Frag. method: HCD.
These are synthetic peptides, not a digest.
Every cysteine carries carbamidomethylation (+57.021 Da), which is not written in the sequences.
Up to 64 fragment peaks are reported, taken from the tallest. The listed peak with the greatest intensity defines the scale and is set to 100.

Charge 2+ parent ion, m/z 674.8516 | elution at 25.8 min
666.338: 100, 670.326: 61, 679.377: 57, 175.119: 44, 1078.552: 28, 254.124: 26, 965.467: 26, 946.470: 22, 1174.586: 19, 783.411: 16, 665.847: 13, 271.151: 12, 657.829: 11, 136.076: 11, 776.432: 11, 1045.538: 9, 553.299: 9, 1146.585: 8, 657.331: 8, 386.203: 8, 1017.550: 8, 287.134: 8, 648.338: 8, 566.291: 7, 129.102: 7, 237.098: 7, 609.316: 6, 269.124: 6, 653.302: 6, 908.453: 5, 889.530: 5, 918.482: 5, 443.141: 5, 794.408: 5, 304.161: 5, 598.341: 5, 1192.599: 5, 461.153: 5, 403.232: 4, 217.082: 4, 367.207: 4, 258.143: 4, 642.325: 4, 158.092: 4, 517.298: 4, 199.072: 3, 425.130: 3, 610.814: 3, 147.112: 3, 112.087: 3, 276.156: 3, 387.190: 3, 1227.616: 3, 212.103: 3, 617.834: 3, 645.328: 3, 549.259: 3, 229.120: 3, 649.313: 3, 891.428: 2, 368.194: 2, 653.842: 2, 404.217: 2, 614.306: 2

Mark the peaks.
112.087 (imm(R-NH3)) | 136.076 (imm(Y)) | 158.092 (y1-NH3) | 175.119 (y1) | 229.120 (internal DL) | 254.124 (b2-NH3) | 271.151 (b2) | 287.134 (y2-NH3) | 304.161 (y2) | 367.207 (b3-NH3) | 386.203 (y3-NH3) | 403.232 (y3) | 549.259 (y4-NH3) | 566.291 (y4) | 609.316 (y10-NH3 2+) | 617.834 (y10 2+) | 653.302 (b6-NH3) | 665.847 (prec-H2O 2+) | 666.338 (prec-NH3 2+) | 670.326 (b6) | 679.377 (y5) | 783.411 (b7) | 794.408 (y6) | 891.428 (y7-NH3) | 908.453 (y7) | 918.482 (a8) | 946.470 (b8) | 965.467 (y8) | 1017.550 (a9) | 1045.538 (b9) | 1078.552 (y9) | 1146.585 (a10) | 1174.586 (b10)

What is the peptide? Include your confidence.
NRLGNDLYVER 99%

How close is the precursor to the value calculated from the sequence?
Computed m/z 674.8520, giving -0.6 ppm error.